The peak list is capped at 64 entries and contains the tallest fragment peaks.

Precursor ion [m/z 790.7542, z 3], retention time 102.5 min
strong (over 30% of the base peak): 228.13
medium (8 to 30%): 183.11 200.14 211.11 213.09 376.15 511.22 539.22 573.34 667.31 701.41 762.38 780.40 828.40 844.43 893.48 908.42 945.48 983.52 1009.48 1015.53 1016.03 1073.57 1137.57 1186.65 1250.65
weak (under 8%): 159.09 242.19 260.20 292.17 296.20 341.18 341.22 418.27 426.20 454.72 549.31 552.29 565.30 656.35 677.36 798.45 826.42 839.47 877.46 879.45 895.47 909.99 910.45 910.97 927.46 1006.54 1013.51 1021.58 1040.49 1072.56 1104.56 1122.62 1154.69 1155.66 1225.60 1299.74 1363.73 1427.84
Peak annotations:
260.20  y2 +IK
418.27  y4 +GT
549.31  y5 +M
908.42  y8 +PM[+15.9949]D
454.72  y8^2+
1009.48  y9 +T
1137.57  y10 +K
1250.65  y11 +I
1363.73  y12 +I
1015.53  y17^2+
228.13  b2 +LN
341.22  b3 +L
242.19  y2-H2O
844.43  y8-CH4SO
945.48  y9-CH4SO
1073.57  y10-CH4SO
1186.65  y11-CH4SO
1299.74  y12-CH4SO
1427.84  y13-CH4SO
983.52  y17-CH4SO^2+
211.11  b2-NH3
552.29  b9-NH3^2+
200.14  a2
376.15  PDY internal
539.22  PDYY internal
667.31  PDYYK internal
780.40  PDYYKI internal
1016.03  y17^2+ iso1
Ranked matches:
  LNLPDYYKIIKTPM[+15.9949]DMGTIK	50%
  LNLPDYYKIIKTPMDM[+15.9949]GTIK	50%
Localization is not certain.
Protein match: Bromodomain-containing protein 4 (BRD4, O60885)
Residues: 92-111
Neutral mass: 2369.241 Da

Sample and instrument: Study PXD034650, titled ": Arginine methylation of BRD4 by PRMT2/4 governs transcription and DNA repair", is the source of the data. Sample origin: Homo sapiens. The study asks how PRMT2/4-mediated arginine methylation regulates BRD4 in transcription and DNA repair. Myc-BRD4 expressed in HEK293T cells was immunoprecipitated, gel-separated and digested to map arginine methylation sites by LC-MS/MS. Sample conditions: strain: HEK293T; material: Myc-BRD4 immunoprecipitate gel band; genotype: overexpression of Myc-BRD4. Protein cleavage by trypsin. Recorded with HCD fragmentation (instrument: Orbitrap Fusion Lumos).